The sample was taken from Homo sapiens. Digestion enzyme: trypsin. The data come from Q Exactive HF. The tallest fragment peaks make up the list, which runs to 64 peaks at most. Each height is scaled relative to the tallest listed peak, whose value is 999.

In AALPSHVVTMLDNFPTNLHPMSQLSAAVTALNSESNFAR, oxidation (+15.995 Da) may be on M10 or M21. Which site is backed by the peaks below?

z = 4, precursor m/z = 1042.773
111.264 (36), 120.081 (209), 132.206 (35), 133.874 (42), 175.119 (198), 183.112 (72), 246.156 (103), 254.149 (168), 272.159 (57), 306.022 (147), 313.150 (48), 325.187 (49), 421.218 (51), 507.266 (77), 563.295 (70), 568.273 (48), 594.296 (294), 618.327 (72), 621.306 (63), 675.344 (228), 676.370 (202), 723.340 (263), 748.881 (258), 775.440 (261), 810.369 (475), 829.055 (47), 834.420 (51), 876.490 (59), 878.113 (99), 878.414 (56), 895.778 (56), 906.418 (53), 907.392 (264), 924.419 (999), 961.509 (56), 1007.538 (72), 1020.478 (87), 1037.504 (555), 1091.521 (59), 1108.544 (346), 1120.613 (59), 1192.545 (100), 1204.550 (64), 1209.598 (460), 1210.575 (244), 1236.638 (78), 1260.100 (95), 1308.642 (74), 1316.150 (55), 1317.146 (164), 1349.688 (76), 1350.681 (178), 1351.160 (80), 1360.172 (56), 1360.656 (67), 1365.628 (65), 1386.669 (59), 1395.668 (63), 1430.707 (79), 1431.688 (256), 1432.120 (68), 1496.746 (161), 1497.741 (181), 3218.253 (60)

The location is M21: AALPSHVVTMLDNFPTNLHPM[Oxidation]SQLSAAVTALNSESNFAR. Judged by b(13)++ at 675.344, b(14)++ at 748.881 and b(14) at 1496.746, the fit is to M21 and not to M10.

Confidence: 99%
Ions assigned: 924.419: y(8), 1037.504: y(9), 810.369: y(7), 1209.598: y(11), 1108.544: y(10), 594.296: y(5), 907.392: y(8)-NH3, 723.340: y(6), 775.440: b(8), 748.881: b(14)++, 675.344: b(13)++, 120.081: F immonium, 676.370: b(7), 175.119: y(1), 1497.741: b(14) M+1, 1350.681: b(25)-H2O++, 254.149: int. LSA-H2O, 1496.746: b(14), 246.156: y(2), 1192.545: y(11)-NH3, 1020.478: y(9)-NH3, 1351.160: b(25)-NH3++, 1430.707: b(27)++, 507.266: y(4), 1349.688: b(13), 1308.642: y(12), 1007.538: b(10), 618.327: b(12)++, 563.295: int. PTNLH, 1091.521: y(10)-NH3, 1120.613: b(11), 876.490: b(9), 1386.669: b(26)-NH3++, 272.159: int. LSA, 961.509: b(18)++, 1316.150: b(24)++, 906.418: y(8)-H2O, 421.218: int. PSHV, 313.150: int. PTN